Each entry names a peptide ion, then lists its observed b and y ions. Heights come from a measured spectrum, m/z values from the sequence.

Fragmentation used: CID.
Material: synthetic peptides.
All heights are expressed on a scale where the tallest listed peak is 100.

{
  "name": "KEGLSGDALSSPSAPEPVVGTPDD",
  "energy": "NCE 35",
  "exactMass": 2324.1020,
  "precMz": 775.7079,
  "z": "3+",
  "mz": [346.124, 436.230, 447.172, 479.746, 504.194, 523.262, 603.262, 615.304, 650.823, 687.331, 699.349, 702.330, 758.368, 763.870, 799.383, 861.931, 871.452, 911.465, 939.976, 958.484, 990.500, 1025.479, 1039.026, 1045.516, 1096.516, 1280.600, 1300.638, 1367.633, 1454.665],
  "intensity": [30, 1, 2, 1, 18, 4, 12, 6, 15, 4, 2, 1, 14, 19, 8, 28, 4, 78, 5, 4, 100, 12, 2, 7, 8, 4, 4, 3, 2],
  "assignment": ["y3", "b9 2+", "y4", "b10 2+", "y5", "b11 2+", "y6", "b13 2+", "b14 2+", "b7", "b15 2+", "y7", "b8", "b16 2+", "y8", "b18 2+", "b9", "b19 2+", "b20 2+", "b10", "b21 2+", "y10", "b22 2+", "b11", "y11", "y13", "b14", "y14", "y15"]
}

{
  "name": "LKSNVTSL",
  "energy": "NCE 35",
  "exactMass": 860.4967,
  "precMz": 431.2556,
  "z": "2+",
  "mz": [132.102, 219.134, 242.186, 320.182, 322.192, 329.218, 365.708, 374.714, 419.250, 443.261, 533.293, 542.330, 620.325, 643.377, 730.409, 748.420],
  "intensity": [16, 59, 39, 74, 2, 5, 15, 5, 11, 7, 3, 100, 59, 87, 53, 12],
  "assignment": ["y1", "y2", "b2", "y3", "b6 2+", "b3", "b7 2+", "y7 2+", "y4", "b4", "y5", "b5", "y6", "b6", "b7", "y7"]
}

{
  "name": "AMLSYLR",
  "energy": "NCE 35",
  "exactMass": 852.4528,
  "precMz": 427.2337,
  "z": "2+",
  "mz": [175.119, 203.085, 288.203, 316.169, 326.195, 391.715, 403.201, 451.266, 538.298, 566.264, 651.382, 679.348],
  "intensity": [22, 35, 4, 15, 10, 3, 6, 9, 40, 2, 100, 2],
  "assignment": ["y1", "b2", "y2", "b3", "y5 2+", "y6 2+", "b4", "y3", "y4", "b5", "y5", "b6"]
}

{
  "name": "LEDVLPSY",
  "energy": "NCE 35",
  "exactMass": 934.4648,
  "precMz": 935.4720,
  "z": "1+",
  "mz": [269.113, 358.161, 366.166, 457.229, 479.250, 570.313, 578.318, 667.366, 693.345, 754.398],
  "intensity": [1, 13, 59, 18, 15, 100, 1, 6, 1, 17],
  "assignment": ["y2", "b3", "y3", "b4", "y4", "b5", "y5", "b6", "y6", "b7"]
}

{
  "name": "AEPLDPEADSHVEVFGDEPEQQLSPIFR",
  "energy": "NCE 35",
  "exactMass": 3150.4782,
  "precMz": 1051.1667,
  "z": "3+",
  "mz": [322.187, 526.251, 532.324, 607.830, 619.356, 672.351, 732.440, 758.376, 818.878, 831.910, 847.389, 860.499, 881.444, 904.902, 938.410, 945.965, 969.424, 988.557, 1017.950, 1025.442, 1082.471, 1107.545, 1146.501, 1165.058, 1210.530, 1214.653, 1261.570, 1267.072, 1310.588, 1313.625, 1343.695, 1371.138, 1390.612, 1415.656, 1427.680, 1458.722, 1476.207, 1489.681, 1515.744, 1636.749, 1662.812, 1937.840],
  "intensity": [2, 7, 37, 22, 33, 2, 15, 4, 2, 13, 2, 11, 4, 4, 4, 2, 20, 7, 2, 2, 2, 9, 9, 4, 26, 30, 2, 24, 30, 100, 7, 24, 4, 7, 4, 2, 35, 13, 7, 4, 2, 4],
  "assignment": ["y2", "b5", "y4", "y10 2+", "y5", "y11 2+", "y6", "y13 2+", "b15 2+", "y14 2+", "b16 2+", "y7", "y15 2+", "b17 2+", "b9", "y16 2+", "b18 2+", "y8", "b19 2+", "b10", "b20 2+", "y19 2+", "b21 2+", "y20 2+", "b22 2+", "y10", "b12", "b23 2+", "b24 2+", "y23 2+", "y11", "y24 2+", "b13", "b26 2+", "y25 2+", "y12", "y26 2+", "b14", "y13", "b15", "y14", "b18"]
}

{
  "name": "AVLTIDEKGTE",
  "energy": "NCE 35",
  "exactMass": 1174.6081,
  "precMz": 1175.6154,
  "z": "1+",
  "mz": [385.245, 434.225, 498.329, 563.267, 613.356, 678.294, 742.398, 791.378, 870.493, 892.426, 927.515, 1005.510, 1028.562, 1104.578],
  "intensity": [7, 19, 7, 25, 10, 28, 16, 8, 22, 18, 55, 22, 100, 2],
  "assignment": ["b4", "y4", "b5", "y5", "b6", "y6", "b7", "y7", "b8", "y8", "b9", "y9", "b10", "y10"]
}

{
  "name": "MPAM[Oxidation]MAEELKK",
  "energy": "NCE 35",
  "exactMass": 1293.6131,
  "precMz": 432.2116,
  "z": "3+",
  "mz": [388.292, 447.173, 517.334, 533.767, 574.761, 578.214, 582.294, 646.377],
  "intensity": [13, 1, 2, 9, 1, 2, 100, 2],
  "assignment": ["y3", "b4", "y4", "y9 2+", "b10 2+", "b5", "y10 2+", "y5"]
}

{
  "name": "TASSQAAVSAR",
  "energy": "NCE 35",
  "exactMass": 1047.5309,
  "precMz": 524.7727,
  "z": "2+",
  "mz": [173.092, 175.119, 246.156, 260.124, 333.188, 347.156, 351.698, 395.214, 432.257, 438.730, 474.249, 475.215, 503.294, 546.252, 574.331, 617.289, 702.389, 716.357, 789.421, 803.389, 874.427, 876.453],
  "intensity": [13, 7, 14, 6, 100, 3, 5, 3, 44, 43, 6, 24, 56, 14, 61, 15, 26, 41, 25, 9, 4, 80],
  "assignment": ["b2", "y1", "y2", "b3", "y3", "b4", "y7 2+", "y8 2+", "y4", "y9 2+", "y10 2+", "b5", "y5", "b6", "y6", "b7", "y7", "b8", "y8", "b9", "b10", "y9"]
}